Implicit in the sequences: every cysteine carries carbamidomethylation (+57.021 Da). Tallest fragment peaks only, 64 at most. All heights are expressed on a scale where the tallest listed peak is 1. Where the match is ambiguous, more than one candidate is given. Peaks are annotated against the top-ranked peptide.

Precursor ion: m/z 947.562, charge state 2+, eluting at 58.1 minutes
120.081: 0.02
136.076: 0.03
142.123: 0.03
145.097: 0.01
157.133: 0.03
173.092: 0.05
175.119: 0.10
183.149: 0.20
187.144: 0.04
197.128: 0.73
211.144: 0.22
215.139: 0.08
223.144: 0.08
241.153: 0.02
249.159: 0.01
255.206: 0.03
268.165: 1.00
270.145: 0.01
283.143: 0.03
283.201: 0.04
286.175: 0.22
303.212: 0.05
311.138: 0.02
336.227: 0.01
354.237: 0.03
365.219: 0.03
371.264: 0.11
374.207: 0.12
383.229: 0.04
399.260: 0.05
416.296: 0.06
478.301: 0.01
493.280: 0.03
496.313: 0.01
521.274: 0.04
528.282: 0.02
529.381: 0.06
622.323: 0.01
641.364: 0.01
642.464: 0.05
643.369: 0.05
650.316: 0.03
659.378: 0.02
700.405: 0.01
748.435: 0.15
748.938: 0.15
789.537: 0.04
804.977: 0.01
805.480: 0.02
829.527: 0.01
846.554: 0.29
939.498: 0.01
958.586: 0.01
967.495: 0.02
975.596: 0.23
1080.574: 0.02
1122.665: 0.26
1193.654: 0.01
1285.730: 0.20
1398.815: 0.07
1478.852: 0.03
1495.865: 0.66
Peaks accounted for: 120.081 (Imm-F); 136.076 (Imm-Y); 145.097 (int. TA-CO); 173.092 (int. TA); 175.119 (y1+); 183.149 (int. LP-CO); 187.144 (a2+); 197.128 (b2-H2O+); 211.144 (int. LP); 215.139 (b2+); 268.165 (b3-H2O+); 283.143 (int. YF-CO); 286.175 (b3+); 303.212 (y2+); 311.138 (int. YF); 371.264 (a4+); 374.207 (int. PLY); 383.229 (int. TALP); 399.260 (b4+); 416.296 (y3+); 478.301 (b5-H2O+); 496.313 (b5+); 521.274 (int. PLYF); 529.381 (y4+); 642.464 (y5+); 643.369 (y10++); 650.316 (int. PLYFE); 748.435 (y12++); 748.938 (y12++ isotope); 789.537 (y6+); 804.977 (y13++); 829.527 (y7-NH3+); 846.554 (y7+); 975.596 (y8+); 1122.665 (y9+); 1285.730 (y10+); 1398.815 (y11+); 1495.865 (y12+)
Peptide candidates:
- ITALPLYFEGFLLIKR [confident, 99%]
Modifications: none
Theoretical neutral mass: 1893.1128 Da
Backbone bonds with an ion: 14 of 15
Protein's organism: Homo sapiens
Precursor neutral mass: 1893.109 Da

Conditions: The sample comes from Homo sapiens. Peptides were produced with trypsin as the protease. Fragmentation by HCD.